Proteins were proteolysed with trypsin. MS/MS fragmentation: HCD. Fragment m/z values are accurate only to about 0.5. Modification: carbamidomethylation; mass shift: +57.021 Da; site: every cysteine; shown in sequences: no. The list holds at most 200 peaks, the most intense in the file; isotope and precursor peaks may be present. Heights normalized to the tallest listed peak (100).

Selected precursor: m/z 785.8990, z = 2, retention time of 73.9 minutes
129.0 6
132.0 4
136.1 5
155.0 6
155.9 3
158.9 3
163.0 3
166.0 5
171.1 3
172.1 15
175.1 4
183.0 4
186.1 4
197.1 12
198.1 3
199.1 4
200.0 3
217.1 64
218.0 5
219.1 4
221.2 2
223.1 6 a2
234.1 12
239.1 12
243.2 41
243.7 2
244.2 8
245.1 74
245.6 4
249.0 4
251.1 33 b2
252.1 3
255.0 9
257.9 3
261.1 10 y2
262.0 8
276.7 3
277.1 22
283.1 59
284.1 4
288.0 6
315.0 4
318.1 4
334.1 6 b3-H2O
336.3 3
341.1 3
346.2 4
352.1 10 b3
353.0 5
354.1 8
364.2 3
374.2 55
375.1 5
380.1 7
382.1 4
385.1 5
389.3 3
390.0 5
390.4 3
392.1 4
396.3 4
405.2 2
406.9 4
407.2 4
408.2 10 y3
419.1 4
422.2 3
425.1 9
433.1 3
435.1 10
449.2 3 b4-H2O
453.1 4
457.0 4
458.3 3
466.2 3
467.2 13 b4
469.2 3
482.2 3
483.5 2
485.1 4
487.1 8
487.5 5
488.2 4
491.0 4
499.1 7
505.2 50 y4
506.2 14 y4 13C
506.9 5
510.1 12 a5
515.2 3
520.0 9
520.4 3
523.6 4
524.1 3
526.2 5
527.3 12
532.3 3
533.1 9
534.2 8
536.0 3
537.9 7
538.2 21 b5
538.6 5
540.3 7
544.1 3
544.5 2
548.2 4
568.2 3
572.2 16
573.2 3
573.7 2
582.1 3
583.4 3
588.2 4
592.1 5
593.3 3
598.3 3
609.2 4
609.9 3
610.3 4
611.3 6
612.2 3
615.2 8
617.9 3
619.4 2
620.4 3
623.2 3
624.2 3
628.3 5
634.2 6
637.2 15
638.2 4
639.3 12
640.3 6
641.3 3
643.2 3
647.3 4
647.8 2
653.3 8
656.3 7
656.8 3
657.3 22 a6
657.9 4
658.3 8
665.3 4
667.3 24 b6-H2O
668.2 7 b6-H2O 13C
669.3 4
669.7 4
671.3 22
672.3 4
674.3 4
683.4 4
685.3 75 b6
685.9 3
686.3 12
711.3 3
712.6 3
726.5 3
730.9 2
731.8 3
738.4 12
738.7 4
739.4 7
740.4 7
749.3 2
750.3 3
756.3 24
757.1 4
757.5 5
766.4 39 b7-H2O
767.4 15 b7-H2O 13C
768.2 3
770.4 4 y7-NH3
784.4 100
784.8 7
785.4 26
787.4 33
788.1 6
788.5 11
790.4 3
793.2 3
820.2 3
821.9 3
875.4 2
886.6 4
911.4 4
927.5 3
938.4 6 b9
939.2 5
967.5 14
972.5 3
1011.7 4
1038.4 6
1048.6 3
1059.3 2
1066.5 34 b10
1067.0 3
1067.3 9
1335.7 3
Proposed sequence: LHTDAFVPGQPFEL (prob. 0.99)
Modifications: none | Elemental formula: C74H107N17O21 | Precursor mass error: +0.4 ppm | Intensity explained: 24%